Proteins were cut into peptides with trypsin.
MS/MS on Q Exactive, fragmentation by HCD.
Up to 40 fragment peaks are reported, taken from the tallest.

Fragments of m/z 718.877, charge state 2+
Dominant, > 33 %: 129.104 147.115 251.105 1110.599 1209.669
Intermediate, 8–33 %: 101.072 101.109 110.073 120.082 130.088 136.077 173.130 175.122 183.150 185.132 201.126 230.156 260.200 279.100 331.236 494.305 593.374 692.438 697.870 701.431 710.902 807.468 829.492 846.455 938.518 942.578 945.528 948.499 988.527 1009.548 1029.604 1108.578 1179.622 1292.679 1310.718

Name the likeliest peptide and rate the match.
DYESLQQELALK
Confidence: very high, 99%

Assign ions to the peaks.
101.072  immonium Q
101.109  immonium K
129.104  y1-H2O
130.088  y1-NH3
136.077  immonium Y
147.115  y1
251.105  a2
260.200  y2
279.100  b2
331.236  y3
701.431  y6
829.492  y7
942.578  y8
1029.604  y9